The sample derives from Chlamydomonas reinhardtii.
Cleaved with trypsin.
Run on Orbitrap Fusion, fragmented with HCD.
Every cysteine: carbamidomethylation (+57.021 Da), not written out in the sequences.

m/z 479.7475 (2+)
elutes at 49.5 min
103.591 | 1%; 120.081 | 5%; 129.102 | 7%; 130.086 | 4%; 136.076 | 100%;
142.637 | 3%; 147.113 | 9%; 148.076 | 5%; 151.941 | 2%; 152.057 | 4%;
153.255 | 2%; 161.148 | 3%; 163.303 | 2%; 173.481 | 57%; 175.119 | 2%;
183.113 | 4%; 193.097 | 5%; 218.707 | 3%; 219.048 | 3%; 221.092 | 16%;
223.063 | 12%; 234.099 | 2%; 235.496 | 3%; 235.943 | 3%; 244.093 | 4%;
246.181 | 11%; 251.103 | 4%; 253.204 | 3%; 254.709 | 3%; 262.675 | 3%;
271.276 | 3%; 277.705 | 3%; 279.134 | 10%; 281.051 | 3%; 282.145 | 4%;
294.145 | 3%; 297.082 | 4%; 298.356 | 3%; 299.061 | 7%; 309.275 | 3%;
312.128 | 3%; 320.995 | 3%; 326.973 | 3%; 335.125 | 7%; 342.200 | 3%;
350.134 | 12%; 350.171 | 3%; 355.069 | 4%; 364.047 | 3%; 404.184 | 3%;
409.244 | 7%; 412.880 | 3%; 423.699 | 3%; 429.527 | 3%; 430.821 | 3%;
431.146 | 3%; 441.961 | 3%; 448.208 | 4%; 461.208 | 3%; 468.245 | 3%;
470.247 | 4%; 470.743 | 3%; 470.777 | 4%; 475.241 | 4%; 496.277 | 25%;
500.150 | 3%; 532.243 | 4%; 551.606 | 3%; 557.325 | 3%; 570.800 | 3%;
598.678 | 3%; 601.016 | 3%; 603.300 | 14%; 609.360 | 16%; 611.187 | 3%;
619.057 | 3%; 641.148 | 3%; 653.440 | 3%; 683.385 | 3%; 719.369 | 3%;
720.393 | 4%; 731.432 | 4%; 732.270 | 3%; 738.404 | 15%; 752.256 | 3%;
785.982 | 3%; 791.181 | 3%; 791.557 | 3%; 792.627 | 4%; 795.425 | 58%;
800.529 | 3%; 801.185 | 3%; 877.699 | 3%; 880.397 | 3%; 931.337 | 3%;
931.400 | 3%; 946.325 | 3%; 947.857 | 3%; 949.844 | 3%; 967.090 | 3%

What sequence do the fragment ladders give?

Since the precursor at m/z 479.7475 has charge 2+, its neutral mass is 957.480 Da.

y series from the C-terminal end, starting value H2O + H+ (19.018):
y1 147.113: +128.095 = K
y2 246.181: +99.068 = V
y3 409.244: +163.063 = Y
y4 496.277: +87.033 = S
y5 609.360: +113.083 = L/I
y6 738.404: +129.044 = E
y7 795.425: +57.021 = G
Delta mass, final y ion to intact peptide (MH+): 163.06 = Y

b series, N-terminal residue first, counted from a proton (1.007):
b2 221.092: +220.085 = possibly G + Y (order not shown)
b3 350.134: +129.042 = E

Spectrum assigned to YGEISYVK (calc. 957.481 Da). The masses do not tell L from I, so that choice is not read from the ladders.

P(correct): 99%
Annotated peaks: 129.102 y1-H2O, 130.086 y1-NH3, 136.076 imm(Y), 147.113 y1, 193.097 a2, 221.092 b2, 246.181 y2, 251.103 internal-SY, 350.134 b3, 350.171 internal-SYV, 409.244 y3, 470.743 parent-H2O 2+, 496.277 y4, 532.243 b5-H2O, 609.360 y5, 720.393 y6-H2O, 738.404 y6, 795.425 y7